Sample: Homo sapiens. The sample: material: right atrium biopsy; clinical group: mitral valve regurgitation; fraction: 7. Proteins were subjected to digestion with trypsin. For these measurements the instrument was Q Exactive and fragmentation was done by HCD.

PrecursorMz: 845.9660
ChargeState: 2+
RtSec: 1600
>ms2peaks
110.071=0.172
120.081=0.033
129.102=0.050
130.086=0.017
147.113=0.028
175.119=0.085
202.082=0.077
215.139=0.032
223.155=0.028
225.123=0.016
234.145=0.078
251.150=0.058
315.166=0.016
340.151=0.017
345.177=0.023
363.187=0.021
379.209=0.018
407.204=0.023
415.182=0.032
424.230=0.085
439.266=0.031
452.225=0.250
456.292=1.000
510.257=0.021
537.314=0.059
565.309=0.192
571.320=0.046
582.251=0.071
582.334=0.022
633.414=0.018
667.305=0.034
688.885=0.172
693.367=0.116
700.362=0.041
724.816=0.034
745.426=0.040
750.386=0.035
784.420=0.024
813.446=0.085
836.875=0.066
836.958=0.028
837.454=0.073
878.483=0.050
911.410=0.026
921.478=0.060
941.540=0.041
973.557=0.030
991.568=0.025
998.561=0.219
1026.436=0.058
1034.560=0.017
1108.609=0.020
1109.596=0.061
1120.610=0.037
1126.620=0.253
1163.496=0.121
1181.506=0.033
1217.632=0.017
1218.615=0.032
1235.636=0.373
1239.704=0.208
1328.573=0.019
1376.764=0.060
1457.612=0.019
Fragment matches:
175.119 → y1+
456.292 → y4+
571.320 → y5+
700.362 → y6+
813.446 → y7+
941.540 → y8+
998.561 → y9+
1126.620 → y10+
1239.704 → y11+
1376.764 → y12+
688.885 → y12++
745.426 → y13++
202.082 → b2+
315.166 → b3+
452.225 → b4+
565.309 → b5+
693.367 → b6+
750.386 → b7+
878.483 → b8+
991.568 → b9+
1120.610 → b10+
1235.636 → b11+
439.266 → y4-NH3+
1108.609 → y10-H2O+
1109.596 → y10-NH3+
973.557 → b9-H2O+
1217.632 → b11-H2O+
1218.615 → b11-NH3+
424.230 → a4+
537.314 → a5+
836.958 → parent-H2O++
837.454 → parent-NH3++
223.155 → internal IH-CO
251.150 → internal IH
379.209 → internal HLQ
110.071 → imm. H
Plausible peptides:
* SNIHLQGKLEDPAIR (almost certain, 99%)
Formula: C73H123N23O23; Calculated monoisotopic mass: 1689.9162 Da; Precursor error: +0.7 ppm; Intensity explained: 80%; Backbone bonds with an ion: 11 of 14; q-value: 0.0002; Organism: Homo sapiens; Order not shown by the fragments: S1-N2, P12-I14